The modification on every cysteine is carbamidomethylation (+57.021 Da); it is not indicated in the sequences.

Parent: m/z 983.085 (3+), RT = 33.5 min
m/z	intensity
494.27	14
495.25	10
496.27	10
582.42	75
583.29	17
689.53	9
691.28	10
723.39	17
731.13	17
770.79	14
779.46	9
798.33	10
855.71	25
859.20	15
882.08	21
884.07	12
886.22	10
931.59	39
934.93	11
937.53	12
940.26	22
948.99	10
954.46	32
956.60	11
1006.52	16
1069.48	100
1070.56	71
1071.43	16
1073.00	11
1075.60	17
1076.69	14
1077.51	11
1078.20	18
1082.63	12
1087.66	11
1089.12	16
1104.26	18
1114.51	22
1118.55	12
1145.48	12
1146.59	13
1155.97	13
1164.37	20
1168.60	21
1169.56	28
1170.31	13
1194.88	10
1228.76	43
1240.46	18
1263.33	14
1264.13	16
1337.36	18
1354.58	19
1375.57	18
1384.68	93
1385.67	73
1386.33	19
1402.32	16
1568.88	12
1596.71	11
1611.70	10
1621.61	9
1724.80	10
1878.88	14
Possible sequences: {"AVIKNADM[+31.9898]SEDMQQDAVDCATQAM[+15.9949]EK": "long shot, 25%", "AVIKNADMSEDM[+31.9898]QQDAVDCATQAM[+15.9949]EK": "long shot, 15%"}
Positional isomers that this scan does not fully resolve.
Measured neutral mass: 2946.233 Da
Fragment assignments, assuming the first:
- y4, 494.27
- y6, 723.39
- y8, 954.46
- y9, 1069.48
- y10, 1168.60
- y12, 1354.58
- y19²⁺, 1118.55
- b17, 1878.88
- b17²⁺, 940.26
- b23²⁺, 1263.33
- y9 isotope, 1070.56

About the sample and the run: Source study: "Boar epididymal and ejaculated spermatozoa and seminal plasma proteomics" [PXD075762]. The sample originates from Sus scrofa domesticus. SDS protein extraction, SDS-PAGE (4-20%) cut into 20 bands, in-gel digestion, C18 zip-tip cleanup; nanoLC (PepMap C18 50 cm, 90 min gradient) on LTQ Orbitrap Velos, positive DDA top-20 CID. The digest was prepared with trypsin. MS2 spectra: CID, acquired on LTQ Orbitrap Velos. Fragments were measured at unit resolution, so match them within 0.5 m/z.